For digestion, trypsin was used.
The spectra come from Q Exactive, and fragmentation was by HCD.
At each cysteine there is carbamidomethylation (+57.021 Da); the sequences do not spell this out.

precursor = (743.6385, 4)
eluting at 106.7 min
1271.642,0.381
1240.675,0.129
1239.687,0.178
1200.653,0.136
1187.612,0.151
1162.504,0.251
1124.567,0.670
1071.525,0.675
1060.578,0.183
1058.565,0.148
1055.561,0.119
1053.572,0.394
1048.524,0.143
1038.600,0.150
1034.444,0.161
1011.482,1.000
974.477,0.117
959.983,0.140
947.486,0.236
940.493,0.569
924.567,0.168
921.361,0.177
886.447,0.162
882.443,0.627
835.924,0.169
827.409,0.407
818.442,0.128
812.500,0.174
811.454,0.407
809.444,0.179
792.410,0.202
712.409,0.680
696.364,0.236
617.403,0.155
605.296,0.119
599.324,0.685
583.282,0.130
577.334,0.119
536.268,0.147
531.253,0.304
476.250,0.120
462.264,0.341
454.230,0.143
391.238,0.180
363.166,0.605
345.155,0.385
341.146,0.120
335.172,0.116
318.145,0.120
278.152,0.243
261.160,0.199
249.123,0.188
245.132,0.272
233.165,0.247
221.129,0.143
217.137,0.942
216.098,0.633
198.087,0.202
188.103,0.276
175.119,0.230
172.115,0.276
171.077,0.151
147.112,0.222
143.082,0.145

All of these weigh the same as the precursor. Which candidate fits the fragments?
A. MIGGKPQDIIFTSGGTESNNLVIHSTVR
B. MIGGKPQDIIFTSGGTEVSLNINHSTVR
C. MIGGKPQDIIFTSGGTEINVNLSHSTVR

A.

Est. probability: 99%
Annotated peaks:
| m/z | ion |
|---|---|
| 175.12 | y1 |
| 198.09 | internal GGT-H2O |
| 216.10 | internal GGT |
| 217.14 | a2 |
| 245.13 | b2 |
| 341.15 | internal PQD |
| 454.23 | internal PQDI |
| 462.26 | y4 |
| 599.32 | y5 |
| 712.41 | y6 |
| 792.41 | y15++ |
| 827.41 | b8 |
| 835.92 | y16++ |
| 886.45 | y17++ |
| 924.57 | y8 |
| 940.49 | b9 |
| 947.49 | y27+++ |
| 959.98 | y18++ |
| 1038.60 | y9 |
| 1053.57 | b10 |
| 1200.65 | b11 |
| 1239.69 | y11 |